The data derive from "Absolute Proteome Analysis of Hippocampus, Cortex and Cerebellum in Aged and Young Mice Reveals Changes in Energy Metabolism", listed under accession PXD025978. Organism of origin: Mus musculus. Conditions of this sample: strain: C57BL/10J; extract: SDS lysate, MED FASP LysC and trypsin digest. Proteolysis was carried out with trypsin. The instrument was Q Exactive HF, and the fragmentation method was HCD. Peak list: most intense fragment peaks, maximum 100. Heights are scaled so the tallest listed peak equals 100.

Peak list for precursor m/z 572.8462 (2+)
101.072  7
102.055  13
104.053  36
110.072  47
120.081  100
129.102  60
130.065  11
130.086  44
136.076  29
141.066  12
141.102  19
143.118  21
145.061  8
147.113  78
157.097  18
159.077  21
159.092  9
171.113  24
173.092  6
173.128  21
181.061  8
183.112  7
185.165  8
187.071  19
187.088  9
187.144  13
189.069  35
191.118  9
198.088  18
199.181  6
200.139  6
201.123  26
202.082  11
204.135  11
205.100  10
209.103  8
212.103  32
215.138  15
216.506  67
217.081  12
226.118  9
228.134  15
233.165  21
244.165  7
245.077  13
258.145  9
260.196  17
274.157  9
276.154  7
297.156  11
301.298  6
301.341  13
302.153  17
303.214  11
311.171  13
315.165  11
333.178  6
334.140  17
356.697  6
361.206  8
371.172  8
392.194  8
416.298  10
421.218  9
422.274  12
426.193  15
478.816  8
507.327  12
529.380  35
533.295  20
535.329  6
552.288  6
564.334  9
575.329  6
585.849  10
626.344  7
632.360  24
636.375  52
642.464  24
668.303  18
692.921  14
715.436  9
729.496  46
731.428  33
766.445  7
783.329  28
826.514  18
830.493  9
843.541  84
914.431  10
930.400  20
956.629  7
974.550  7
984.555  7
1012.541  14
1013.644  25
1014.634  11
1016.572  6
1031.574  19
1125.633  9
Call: MGINSILLRK
Conf.: firm
Other candidates: none in contention
PTMs: none
Theoretical neutral mass: 1143.6798 Da
Precursor mass error: -1.7 ppm
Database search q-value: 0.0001
Organism: Mus musculus
Residues whose order the peaks leave open: none
Labelled peaks: 104.053 is Imm-M | 129.102 is y1-H2O | 130.086 is y1-NH3 | 147.113 is y1 | 189.069 is b2 | 274.157 is a3 | 297.156 is int(INS-H2O) | 302.153 is b3 | 303.214 is y2 | 315.165 is int(INS) | 416.298 is y3 | 422.274 is y7^2 | 478.816 is y8^2 | 507.327 is y9^2 | 529.380 is y4 | 564.334 is parent-NH3^2 | 642.464 is y5 | 729.496 is y6 | 826.514 is y7-NH3 | 843.541 is y7 | 956.629 is y8 | 1013.644 is y9